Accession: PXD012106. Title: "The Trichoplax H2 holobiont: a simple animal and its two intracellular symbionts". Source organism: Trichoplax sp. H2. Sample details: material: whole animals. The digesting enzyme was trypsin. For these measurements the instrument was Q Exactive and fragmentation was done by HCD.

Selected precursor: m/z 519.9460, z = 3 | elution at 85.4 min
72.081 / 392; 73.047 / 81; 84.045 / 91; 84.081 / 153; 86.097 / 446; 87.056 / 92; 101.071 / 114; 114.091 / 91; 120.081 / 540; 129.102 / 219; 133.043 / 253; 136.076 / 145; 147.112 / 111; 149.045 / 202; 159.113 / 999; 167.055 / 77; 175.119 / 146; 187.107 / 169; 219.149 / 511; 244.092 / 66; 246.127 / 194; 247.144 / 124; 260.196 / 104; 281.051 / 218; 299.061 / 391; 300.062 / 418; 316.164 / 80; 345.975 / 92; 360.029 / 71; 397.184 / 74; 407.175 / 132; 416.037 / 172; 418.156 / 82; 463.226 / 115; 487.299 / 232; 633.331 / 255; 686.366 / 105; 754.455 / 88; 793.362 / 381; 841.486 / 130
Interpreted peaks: 175.119: y1, 487.299: y4, 754.455: y7, 841.486: y8, 686.366: y13 2+, 187.107: b2, 159.113: a2, 418.156: int. SSQD, 72.081: imm. V, 84.045: imm. Q-NH3, 84.081: imm. K-NH3, 86.097: imm. L/I, 101.071: imm. Q
Likeliest peptide: SVSSQDLSGPIPSKR - 0.90
Chemical formula: C65H112N20O24; Intensity explained: 38%; Backbone bonds with an ion: 5 of 14; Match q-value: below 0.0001; Measured neutral mass: 1556.816 Da
Likely also present: FVC(+57.02)LGGSSGR, charge 2, m/z 520.25; its peaks: 247.144: b2, 407.175: b3, 463.226: y5, 633.331: y7, 793.362: y8